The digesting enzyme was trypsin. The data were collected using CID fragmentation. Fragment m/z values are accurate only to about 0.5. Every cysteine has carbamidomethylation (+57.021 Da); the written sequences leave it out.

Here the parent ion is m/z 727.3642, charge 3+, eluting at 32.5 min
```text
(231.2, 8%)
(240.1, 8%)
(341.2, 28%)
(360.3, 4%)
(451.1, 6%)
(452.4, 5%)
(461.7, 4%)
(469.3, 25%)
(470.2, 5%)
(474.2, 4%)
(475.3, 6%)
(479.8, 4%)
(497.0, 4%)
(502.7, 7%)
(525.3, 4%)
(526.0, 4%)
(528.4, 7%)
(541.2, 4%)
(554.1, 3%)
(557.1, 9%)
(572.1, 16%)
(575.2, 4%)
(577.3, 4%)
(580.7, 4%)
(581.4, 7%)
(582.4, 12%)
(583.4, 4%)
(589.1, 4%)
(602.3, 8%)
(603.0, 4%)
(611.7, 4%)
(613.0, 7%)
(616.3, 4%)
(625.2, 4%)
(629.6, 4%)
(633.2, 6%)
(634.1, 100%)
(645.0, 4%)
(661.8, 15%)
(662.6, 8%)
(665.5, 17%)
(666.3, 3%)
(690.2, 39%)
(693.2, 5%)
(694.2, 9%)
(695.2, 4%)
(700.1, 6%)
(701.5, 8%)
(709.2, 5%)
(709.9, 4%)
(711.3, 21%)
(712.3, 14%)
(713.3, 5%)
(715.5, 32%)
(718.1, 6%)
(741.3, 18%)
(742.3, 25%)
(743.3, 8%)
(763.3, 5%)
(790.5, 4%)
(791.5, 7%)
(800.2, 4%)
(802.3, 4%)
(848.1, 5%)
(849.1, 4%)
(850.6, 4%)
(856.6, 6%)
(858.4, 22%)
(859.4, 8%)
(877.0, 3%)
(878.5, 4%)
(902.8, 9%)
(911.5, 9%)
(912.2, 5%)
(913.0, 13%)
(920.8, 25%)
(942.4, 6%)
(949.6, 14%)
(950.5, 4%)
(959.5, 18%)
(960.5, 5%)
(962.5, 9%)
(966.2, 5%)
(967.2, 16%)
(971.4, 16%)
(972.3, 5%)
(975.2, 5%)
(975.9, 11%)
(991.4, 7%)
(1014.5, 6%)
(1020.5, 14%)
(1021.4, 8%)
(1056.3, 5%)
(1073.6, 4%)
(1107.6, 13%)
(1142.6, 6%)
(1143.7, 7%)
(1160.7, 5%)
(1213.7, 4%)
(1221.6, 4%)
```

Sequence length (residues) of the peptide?
It has 19 residues.

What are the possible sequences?
- TEELNK(+6)EVASNTEM(ox)IQTSK(+6)	0.98

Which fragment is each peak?
- y2, 240.1
- y3, 341.2
- y4, 469.3
- y5, 582.4
- y7, 858.4
- y8, 959.5
- y9, 1073.6
- y17++, 975.9
- b2, 231.2
- b3, 360.3
- b8, 949.6
- b9, 1020.5
- b10, 1107.6
- b11, 1221.6
- b12++, 661.8
- b16++, 920.8
- b17++, 971.4
- b18++, 1014.5
- y6-H2O, 711.3
- y4 isotope, 470.2
- y5 isotope, 583.4
- y7 isotope, 859.4
- b8 isotope, 950.5
- y8 isotope, 960.5
- b9 isotope, 1021.4